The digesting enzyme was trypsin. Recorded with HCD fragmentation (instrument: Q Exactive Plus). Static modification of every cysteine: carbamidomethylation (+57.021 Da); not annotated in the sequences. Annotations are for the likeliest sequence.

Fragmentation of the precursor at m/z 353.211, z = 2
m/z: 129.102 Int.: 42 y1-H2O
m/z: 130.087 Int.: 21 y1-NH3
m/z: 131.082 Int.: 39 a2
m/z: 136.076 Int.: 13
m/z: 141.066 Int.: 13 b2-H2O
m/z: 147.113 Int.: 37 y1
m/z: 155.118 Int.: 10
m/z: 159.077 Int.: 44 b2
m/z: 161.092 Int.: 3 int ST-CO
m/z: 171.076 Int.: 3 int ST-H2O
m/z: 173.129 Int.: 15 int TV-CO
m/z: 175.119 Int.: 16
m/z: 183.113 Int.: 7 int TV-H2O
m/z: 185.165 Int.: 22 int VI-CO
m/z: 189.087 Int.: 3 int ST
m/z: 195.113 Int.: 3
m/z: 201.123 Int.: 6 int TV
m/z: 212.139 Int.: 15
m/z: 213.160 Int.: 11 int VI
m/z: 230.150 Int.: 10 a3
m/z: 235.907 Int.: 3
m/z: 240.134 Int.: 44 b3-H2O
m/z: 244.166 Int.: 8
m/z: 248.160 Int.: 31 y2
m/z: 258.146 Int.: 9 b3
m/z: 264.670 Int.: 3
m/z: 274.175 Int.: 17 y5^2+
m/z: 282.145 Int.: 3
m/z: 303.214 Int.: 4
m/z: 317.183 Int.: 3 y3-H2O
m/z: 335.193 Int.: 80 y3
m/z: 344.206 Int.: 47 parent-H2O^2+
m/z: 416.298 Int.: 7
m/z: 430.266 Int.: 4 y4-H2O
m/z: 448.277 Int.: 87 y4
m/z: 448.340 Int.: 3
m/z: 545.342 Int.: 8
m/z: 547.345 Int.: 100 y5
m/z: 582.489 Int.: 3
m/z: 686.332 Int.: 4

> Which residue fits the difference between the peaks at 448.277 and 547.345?
They sit 99.068 apart, and that matches valine (V) (residue mass 99.068).

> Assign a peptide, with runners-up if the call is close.
  GTVISTK (very strong)

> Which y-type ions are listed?
y1, y2, y3, y4 and y5.

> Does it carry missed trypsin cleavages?
None were missed.